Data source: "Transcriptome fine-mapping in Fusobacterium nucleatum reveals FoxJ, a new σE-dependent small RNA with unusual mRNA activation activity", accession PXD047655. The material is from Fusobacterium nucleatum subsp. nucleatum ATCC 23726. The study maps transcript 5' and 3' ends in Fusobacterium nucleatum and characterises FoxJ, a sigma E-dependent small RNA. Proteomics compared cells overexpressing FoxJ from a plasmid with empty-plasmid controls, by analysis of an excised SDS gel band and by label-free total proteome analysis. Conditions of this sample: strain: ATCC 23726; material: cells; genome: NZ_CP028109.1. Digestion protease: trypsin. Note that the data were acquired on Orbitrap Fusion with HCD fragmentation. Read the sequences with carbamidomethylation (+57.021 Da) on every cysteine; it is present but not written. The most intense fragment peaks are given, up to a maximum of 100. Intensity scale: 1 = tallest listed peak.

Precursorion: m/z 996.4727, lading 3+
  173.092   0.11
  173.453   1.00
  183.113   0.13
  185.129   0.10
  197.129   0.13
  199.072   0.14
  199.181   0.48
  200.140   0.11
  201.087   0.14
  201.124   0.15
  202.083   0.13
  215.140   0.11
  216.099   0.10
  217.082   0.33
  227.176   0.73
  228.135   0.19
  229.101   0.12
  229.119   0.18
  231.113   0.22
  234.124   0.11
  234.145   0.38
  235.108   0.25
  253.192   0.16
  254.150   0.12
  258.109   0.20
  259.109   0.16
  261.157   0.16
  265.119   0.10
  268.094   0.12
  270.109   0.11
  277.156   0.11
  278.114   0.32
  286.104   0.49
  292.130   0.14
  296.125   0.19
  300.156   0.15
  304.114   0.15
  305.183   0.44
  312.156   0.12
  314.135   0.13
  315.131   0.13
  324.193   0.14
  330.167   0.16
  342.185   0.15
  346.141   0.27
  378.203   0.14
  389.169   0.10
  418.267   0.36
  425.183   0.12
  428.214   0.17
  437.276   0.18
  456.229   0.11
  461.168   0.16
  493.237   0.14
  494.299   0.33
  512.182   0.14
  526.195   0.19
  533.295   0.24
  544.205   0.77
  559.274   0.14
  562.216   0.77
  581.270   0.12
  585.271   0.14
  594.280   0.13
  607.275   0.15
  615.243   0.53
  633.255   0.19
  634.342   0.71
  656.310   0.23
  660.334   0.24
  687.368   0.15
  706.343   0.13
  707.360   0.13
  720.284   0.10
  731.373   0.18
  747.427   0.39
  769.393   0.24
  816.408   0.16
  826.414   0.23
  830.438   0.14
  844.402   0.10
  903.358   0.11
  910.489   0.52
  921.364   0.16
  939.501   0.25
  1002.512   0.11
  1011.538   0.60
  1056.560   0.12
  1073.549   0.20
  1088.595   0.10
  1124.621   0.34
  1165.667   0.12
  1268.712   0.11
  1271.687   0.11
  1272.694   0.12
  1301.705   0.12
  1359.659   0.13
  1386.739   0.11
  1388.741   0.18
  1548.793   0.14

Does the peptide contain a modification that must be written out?
Yes, it has cyclisation to pyroglutamate on the N-terminus.

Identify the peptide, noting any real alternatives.
(-17.03)-QFSDTASNSQYAGVYNFLTYITDIASK (very strong)

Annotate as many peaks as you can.
201.124: y(4)-NH3^2, 228.135: int(AGV), 231.113: a(2), 234.145: y(2), 259.109: b(2), 286.104: int(SDT-H2O), 292.130: int(YAG), 300.156: int(DIA), 304.114: int(SDT), 305.183: y(3), 312.156: int(ITD-H2O), 330.167: int(ITD), 346.141: b(3), 378.203: int(LTY), 418.267: y(4), 425.183: int(YNF), 461.168: b(4), 533.295: y(5), 544.205: b(5)-H2O, 562.216: b(5), 615.243: b(6)-H2O, 633.255: b(6), 634.342: y(6), 720.284: b(7), 747.427: y(7), 903.358: b(9)-H2O, 910.489: y(8), 921.364: b(9), 1011.538: y(9), 1124.621: y(10), 1271.687: y(11), 1272.694: y(11) iso1, 1548.793: y(13)

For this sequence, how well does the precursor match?
Calc. m/z 996.4697, error +3.0 ppm.

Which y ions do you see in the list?
y2, y3, y4, y5, y6, y7, y8, y9, y10, y11 and y13.